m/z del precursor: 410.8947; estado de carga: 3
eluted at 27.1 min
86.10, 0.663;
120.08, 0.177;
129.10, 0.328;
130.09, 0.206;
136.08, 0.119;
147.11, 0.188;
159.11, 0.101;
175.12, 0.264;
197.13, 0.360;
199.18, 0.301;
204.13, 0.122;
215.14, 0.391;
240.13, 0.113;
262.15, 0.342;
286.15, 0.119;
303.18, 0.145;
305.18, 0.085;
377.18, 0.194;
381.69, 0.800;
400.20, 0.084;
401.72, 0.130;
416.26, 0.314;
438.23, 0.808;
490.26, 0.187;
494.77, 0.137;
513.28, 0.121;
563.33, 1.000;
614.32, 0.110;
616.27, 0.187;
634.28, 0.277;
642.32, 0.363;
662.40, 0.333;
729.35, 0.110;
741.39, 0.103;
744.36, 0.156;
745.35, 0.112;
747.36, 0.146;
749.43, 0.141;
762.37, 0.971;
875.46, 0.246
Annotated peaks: 147.11 -> y1 +K, 204.13 -> y2 +G, 305.18 -> y3 +T, 762.37 -> y7, 381.69 -> y7^2, 875.46 -> y8 +I, 438.23 -> y8^2, 494.77 -> y9^2 +I, 129.10 -> y1-18, 130.09 -> y1-17, 744.36 -> y7-18, 745.35 -> y7-17, 215.14 -> a2, 286.15 -> internal RQ(+0.98), 86.10 -> imm L/I
Proposed peptide: ELIIGDRQ(+0.98)TGK
Posterior probability: 95%
Lower-ranked matches: none found
Formula: C52H91N15O19
Calculated monoisotopic mass: 1229.6616 Da
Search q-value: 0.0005
Measured neutral mass: 1229.662 Da
Residues the ladder does not order: E1-L2, G5-Q8

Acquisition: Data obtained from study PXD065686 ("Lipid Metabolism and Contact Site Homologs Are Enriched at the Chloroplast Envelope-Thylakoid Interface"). Derived from Lathyrus oleraceus. Conditions of this sample: material: chloroplast membrane fraction; extract: sucrose gradient membrane fraction, in-gel tryptic digest. The proteins had been digested by trypsin. The instrument was Orbitrap Eclipse.